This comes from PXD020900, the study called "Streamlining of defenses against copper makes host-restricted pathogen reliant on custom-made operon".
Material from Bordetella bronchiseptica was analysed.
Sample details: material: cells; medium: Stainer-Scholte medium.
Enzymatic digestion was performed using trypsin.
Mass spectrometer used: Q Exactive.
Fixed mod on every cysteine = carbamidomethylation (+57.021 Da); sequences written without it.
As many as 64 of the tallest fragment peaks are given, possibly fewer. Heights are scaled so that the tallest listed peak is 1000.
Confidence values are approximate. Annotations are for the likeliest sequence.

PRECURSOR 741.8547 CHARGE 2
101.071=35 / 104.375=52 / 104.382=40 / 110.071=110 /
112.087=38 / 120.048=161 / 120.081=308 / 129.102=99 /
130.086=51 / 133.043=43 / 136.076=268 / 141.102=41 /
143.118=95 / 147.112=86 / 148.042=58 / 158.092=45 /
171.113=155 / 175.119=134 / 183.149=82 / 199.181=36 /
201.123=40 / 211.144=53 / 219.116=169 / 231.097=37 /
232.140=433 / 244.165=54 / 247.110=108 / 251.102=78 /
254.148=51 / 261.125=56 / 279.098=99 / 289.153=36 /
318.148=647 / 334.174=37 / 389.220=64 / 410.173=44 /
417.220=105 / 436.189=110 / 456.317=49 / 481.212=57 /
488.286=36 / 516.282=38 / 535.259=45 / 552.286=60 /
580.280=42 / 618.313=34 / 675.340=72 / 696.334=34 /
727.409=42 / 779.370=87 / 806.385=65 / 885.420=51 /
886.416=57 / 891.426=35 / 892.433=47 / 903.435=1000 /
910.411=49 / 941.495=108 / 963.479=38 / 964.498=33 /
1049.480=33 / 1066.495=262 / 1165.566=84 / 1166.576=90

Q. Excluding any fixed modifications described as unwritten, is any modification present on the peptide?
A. Yes, it has oxidation on M3.

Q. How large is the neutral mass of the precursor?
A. 1481.695 Da, found by subtracting 1.00728 from the m/z and multiplying the difference by 2.

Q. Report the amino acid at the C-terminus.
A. The residue is arginine (R).

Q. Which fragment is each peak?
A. 175.119: y1 +R, 232.140: y2 +G, 675.340: y7, 806.385: y8 +M, 903.435: y9 +P, 1066.495: y10 +Y, 1165.566: y11 +V, 171.113: b2 +GL, 318.148: b3 +M[+15.9949], 417.220: b4 +V, 580.280: b5 +Y, 158.092: y1-NH3, 885.420: y9-H2O, 886.416: y9-NH3, 1049.480: y10-NH3, 254.148: b3-CH4SO, 516.282: b5-CH4SO, 143.118: a2, 389.220: a4, 552.286: a5, 219.116: internal M[+15.9949]V-CO, 247.110: internal M[+15.9949]V, 261.125: internal LM[+15.9949], 410.173: internal M[+15.9949]VY, 112.087: imm R-NH3, 136.076: imm Y, 1166.576: y11 M+1

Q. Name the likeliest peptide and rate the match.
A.
1) GLM[+15.9949]VYPMGGTIDGR (0.99)

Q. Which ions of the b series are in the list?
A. b2, b3, b4 and b5.

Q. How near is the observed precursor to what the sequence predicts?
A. The deviation from the calculated m/z of 741.8576 is -3.9 ppm.